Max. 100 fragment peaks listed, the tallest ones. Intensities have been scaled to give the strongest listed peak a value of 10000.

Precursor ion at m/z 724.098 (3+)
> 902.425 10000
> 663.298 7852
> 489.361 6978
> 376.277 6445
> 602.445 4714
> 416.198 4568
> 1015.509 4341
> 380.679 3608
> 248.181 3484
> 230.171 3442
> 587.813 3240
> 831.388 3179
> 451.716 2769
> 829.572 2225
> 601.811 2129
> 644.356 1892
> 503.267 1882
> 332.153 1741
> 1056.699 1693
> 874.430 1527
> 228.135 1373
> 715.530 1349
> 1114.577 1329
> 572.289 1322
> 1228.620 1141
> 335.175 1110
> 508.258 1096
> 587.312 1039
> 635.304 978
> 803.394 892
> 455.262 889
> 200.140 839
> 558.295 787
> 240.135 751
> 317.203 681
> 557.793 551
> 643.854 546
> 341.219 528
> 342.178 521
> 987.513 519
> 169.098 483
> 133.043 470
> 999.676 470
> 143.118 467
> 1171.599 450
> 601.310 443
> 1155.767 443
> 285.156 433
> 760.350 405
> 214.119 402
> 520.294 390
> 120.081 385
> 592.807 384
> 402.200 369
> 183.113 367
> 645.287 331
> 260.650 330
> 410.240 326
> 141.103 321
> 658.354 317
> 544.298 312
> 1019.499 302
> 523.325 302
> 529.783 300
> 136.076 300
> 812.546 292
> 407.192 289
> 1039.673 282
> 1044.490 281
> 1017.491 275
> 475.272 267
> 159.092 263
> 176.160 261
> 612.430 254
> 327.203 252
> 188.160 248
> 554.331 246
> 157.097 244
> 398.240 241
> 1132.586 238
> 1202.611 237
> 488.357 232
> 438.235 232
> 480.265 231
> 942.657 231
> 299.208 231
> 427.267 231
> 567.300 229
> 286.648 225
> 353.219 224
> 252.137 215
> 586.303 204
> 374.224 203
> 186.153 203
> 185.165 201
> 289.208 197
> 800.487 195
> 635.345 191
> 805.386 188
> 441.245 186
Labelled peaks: Imm-C(cam) (133.043), internal PA-CO (141.103), internal VG (157.097), internal PA (169.098), internal IN-CO (200.140), internal VGG (214.119), internal IN (228.135), cleaved tag (230.171), internal PAA (240.135), internal GIN (285.156), a1 (289.208), b1 (317.203), internal LVGG (327.203), internal INL (341.219), internal GGIN (342.178), internal PAAL (353.219), b2 (374.224), y1 (376.277), internal GINL (398.240), a3 (475.272), y2 (489.361), b3 (503.267), y3 (602.445), a4 (635.304), b4-H2O (645.287), b4 (663.298), y4 (715.530), b5 (760.350), a6 (803.394), y5-NH3 (812.546), y5 (829.572), b6 (831.388), a7 (874.430), b7 (902.425), y6 (942.657), a8 (987.513), y7 (999.676), b8 (1015.509), y8-NH3 (1039.673), y8 (1056.699), b9 (1114.577), y9 (1155.767), b10 (1171.599), b11 (1228.620)
Rank 1: [+229.1629]-SGEC[+57.0215]PAALVGGINLLLK[+229.1629]
Probability correct: 99%
Modifications: a TMT 6/10/11-plex tag on the N-terminus, carbamidomethylation on C4 and a TMT 6/10/11-plex tag on K17
Calculated mass: 2169.2597 Da
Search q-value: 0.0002
From protein: Fatty acid synthase (Fasn, P19096)
Protein's organism: Mus musculus
Neutral mass: 2169.272 Da

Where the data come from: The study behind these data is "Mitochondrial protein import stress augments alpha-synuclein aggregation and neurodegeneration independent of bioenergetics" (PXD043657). Sample source (organism): Mus musculus. The sample: material: spinal cord, Triton X-100 insoluble fraction; extract: 0.5% Triton X-100 insoluble fraction. The digestion used trypsin. Spectra were acquired on Orbitrap Fusion Lumos.